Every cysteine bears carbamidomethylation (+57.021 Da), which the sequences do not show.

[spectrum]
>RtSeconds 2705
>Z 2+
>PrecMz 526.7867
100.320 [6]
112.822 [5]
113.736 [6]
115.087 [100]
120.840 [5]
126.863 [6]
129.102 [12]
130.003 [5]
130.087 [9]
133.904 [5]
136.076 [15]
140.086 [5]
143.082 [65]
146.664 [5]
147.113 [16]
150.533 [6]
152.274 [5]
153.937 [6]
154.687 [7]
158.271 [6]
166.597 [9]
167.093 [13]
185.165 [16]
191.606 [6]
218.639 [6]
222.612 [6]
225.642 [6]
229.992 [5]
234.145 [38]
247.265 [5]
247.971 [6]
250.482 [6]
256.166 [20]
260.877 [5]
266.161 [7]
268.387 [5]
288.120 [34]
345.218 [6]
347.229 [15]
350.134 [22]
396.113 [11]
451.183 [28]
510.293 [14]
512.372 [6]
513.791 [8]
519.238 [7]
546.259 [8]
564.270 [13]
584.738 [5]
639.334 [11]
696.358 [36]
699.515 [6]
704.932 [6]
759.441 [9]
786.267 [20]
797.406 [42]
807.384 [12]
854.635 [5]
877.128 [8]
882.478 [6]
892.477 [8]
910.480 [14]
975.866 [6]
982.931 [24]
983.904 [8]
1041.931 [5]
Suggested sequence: [Carbamyl]-VLTGEYISK
Confidence in the match: 99%
Elemental formula: C47H77N11O16 | Theoretical neutral mass: 1051.5550 Da | Error: +3.7 ppm | Matched intensity: 58% | Bond coverage: 8 of 8 | Taxon: Homo sapiens | Measured neutral mass: 1051.559 Da | Residues whose order the peaks leave open: none
Fragment ions: {"115.087": "a1", "129.102": "y1-H2O", "130.087": "y1-NH3", "136.076": "imm(Y)", "143.082": "b1", "147.113": "y1", "234.145": "y2", "256.166": "b2", "288.120": "internal TGE", "347.229": "y3", "350.134": "internal GEY", "451.183": "internal TGEY", "510.293": "y4", "639.334": "y5", "696.358": "y6", "797.406": "y7", "892.477": "y8-H2O", "910.480": "y8"}

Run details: Organism of origin: Homo sapiens. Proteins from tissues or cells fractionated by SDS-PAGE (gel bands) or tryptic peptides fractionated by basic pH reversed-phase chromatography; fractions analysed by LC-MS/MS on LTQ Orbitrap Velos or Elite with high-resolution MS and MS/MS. Recorded for this sample: clinical group: histologically normal; time: adult; material: heart; extract: basic reversed-phase peptide fractionation; method: basic reversed-phase fractionation, LTQ Orbitrap Velos; fraction: 08. Digested with trypsin. Fragmentation technique: HCD.